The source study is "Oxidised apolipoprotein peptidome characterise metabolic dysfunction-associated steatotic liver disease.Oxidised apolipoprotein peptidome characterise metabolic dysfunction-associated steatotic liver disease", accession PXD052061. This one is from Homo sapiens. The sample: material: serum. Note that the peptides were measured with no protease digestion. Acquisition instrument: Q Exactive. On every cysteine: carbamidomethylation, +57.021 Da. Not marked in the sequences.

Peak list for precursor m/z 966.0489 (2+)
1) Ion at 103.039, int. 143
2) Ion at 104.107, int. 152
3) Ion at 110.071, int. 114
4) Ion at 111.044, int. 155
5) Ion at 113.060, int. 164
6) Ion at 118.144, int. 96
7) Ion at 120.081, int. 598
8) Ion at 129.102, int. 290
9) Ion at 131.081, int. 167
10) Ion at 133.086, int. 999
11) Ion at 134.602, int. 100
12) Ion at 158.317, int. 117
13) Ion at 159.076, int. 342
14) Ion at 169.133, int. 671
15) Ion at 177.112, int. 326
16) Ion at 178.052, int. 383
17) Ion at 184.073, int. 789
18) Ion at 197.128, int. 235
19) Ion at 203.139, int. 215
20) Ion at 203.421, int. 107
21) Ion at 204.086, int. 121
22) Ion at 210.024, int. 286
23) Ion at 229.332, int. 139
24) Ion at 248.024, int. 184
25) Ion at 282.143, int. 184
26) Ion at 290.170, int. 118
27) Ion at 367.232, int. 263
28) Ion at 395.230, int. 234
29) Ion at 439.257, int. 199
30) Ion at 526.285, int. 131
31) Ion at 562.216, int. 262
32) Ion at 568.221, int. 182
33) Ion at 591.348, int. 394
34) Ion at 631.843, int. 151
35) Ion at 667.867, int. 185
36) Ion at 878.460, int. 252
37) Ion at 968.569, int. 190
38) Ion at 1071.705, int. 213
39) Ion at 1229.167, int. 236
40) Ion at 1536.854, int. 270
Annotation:
120.081,immonium F
591.348,b6
1536.854,y14
367.232,a4
395.230,b4
203.139,y2
282.143,b3
290.170,y3
Peptide matches: {"[Gln->pyro-Glu]-QGLLPVLESFKVSFLSAL": "90%"}
Modified residues: cyclisation to pyroglutamate on the N-terminus | Elemental formula: C93H147N19O25 | Calculated monoisotopic mass: 1930.0816 Da | Error: +0.9 ppm | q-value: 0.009 | Source protein: Apolipoprotein A-I (APOA1, P02647) | Neutral mass: 1930.083 Da